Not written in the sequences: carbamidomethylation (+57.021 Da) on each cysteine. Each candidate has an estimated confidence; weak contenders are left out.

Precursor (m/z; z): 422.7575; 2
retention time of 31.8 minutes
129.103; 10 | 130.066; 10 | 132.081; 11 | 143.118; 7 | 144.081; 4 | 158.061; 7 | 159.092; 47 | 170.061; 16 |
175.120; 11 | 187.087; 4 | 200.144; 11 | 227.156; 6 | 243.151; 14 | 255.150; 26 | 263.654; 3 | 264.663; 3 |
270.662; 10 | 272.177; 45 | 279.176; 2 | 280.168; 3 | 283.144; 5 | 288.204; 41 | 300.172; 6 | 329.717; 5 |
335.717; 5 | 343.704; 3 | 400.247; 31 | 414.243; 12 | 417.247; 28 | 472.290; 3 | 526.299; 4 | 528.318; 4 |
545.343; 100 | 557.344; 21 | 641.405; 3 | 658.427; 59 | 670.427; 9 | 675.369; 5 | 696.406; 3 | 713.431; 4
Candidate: WLKELR 0.98
Modified residues: none
Formula: C40H65N11O9
Calculated monoisotopic mass: 843.4967 Da
Intensity explained: 61%
Bond coverage: 5 of 5
Observed mass: 843.500 Da
Fragment ions:
  159.092 imm W
  175.120 y1+
  264.663 y4-NH3++
  272.177 a2+
  288.204 y2+
  300.172 b2+
  329.717 y5++
  414.243 p-NH3++
  417.247 y3+
  528.318 y4-NH3+
  545.343 y4+
  641.405 y5-NH3+
  658.427 y5+

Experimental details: The sample was taken from Homo sapiens. Enzymatic digestion was performed using trypsin. Fragmentation = HCD.